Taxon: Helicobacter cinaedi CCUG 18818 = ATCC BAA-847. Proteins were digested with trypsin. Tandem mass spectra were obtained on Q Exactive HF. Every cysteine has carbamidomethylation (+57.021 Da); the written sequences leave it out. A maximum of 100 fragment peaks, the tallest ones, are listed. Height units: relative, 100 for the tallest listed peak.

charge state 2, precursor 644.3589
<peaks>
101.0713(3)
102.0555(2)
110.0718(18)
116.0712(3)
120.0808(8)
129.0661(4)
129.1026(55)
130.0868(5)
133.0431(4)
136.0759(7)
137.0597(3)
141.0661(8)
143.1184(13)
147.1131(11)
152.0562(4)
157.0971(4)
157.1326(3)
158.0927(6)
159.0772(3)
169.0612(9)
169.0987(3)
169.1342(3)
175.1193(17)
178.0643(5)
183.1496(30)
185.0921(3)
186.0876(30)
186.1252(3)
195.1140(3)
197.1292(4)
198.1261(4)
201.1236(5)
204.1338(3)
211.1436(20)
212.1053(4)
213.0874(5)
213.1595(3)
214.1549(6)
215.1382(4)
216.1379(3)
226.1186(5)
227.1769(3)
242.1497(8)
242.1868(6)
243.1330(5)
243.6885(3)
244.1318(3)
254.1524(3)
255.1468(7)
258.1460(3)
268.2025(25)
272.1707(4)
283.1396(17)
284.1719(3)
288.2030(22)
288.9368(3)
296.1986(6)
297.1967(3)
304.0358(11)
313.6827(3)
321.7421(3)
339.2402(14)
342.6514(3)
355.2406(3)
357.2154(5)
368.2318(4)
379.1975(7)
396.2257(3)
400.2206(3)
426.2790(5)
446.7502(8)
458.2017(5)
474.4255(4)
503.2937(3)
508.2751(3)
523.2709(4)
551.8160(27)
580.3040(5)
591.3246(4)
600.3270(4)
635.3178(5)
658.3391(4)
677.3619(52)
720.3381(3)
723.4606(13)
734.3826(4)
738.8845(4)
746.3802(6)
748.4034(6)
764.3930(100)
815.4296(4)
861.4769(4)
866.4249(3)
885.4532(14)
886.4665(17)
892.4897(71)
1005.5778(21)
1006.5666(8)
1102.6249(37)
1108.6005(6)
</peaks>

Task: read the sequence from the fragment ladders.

The precursor at m/z 644.3589, charge 2+, has a neutral mass of 1286.703 Da.

In the y series, reading runs from the C-terminus and begins at water plus a proton (19.018):
y1 175.1193: +156.1015 = R
y2 288.2030: +113.0837 = L/I
y4 580.3040: +292.1010 = tentatively E + Y, order unknown
y5 677.3619: +97.0579 = P
y6 764.3930: +87.0311 = S
y7 892.4897: +128.0967 = K
y8 1005.5778: +113.0881 = L/I
y9 1102.6249: +97.0471 = P
From the final y ion to the full peptide (MH+): 185.09 = tentatively A + N, or G + Q, order unknown

The b ions, taken from the N-terminus, build up from a proton (1.007):
b2 186.0876: +185.0803 = tentatively A + N, or G + Q, order unknown
b3 283.1396: +97.0520 = P
b4 396.2257: +113.0861 = L/I

From these steps alone: [185.0803]PLKSP[292.1010]LR. L = Leu or Ile.

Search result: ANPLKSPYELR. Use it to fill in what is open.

- AN: calculated 185.080, observed 185.0803
- YE: calculated 292.106, observed 292.1010
The peptide's calculated mass is 1286.698 Da.

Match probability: 99%
Fragment assignments:
ion	m/z
immonium E	102.0555
immonium Y	136.0759
SP-CO internal	157.0971
a2	158.0927
b2-NH3	169.0612
y1	175.1193
PL-CO internal	183.1496
SP internal	185.0921
b2	186.0876
PL internal	211.1436
NP internal	212.1053
EL-CO internal	215.1382
LK internal	242.1868
EL internal	243.1330
b5-NH3++	254.1524
a3	255.1468
b3	283.1396
y2	288.2030
PLK internal	339.2402
a4	368.2318
b4-NH3	379.1975
b4	396.2257
y3-NH3	400.2206
y7++	446.7502
y8++	503.2937
y9++	551.8160
y4	580.3040
y10-NH3++	600.3270
y5	677.3619
y6-H2O	746.3802
y6	764.3930
y7	892.4897
y8	1005.5778
y9	1102.6249